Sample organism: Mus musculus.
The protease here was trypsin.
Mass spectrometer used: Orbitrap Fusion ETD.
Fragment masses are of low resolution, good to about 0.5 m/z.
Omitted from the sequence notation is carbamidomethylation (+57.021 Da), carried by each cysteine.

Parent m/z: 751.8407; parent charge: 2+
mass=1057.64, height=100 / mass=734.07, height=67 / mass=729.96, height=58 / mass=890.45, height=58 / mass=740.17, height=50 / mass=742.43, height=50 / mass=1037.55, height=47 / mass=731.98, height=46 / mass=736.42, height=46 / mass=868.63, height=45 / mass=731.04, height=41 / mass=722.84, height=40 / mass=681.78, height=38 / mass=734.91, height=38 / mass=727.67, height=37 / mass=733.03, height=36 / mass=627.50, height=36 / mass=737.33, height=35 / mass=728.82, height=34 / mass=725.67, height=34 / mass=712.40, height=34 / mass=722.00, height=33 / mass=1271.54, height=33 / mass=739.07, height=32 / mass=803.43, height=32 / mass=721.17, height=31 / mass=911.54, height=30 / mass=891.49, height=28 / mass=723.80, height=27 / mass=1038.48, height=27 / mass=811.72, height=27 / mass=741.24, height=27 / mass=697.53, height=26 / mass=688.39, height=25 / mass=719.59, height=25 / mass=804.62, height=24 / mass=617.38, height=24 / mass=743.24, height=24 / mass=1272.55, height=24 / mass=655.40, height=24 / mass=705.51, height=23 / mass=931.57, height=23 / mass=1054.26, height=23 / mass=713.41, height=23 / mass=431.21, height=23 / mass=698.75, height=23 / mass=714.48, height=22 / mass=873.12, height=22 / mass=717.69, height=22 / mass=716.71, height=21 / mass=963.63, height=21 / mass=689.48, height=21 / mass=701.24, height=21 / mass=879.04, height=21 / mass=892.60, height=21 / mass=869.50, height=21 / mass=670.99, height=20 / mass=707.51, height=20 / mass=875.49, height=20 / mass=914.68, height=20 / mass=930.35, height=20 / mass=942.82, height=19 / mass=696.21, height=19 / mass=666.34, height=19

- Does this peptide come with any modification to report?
  No modifications to list.

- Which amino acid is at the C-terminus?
  Lysine [K].

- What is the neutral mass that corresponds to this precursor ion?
  Computed: 1501.667 Da. Method: (m/z − 1.00728) × 2.

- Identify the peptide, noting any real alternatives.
  ACSFFSDAWGNLK (99%)

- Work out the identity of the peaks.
  431.21 is y4 | 617.38 is y5 | 688.39 is y6 | 803.43 is y7 | 890.45 is y8 | 891.49 is y8 iso1 | 1037.55 is y9 | 1038.48 is y9 iso1 | 1271.54 is y11 | 1272.55 is y11 iso1

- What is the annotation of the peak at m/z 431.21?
  At m/z 431.21 the ion is y4, which denotes the last 4 residues (GNLK), charge 1+.

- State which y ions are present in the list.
  y4, y5, y6, y7, y8, y9 and y11.

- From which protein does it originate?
  Nuclear receptor coactivator 4 (Ncoa4, Q5U4H9), residues 243 to 255.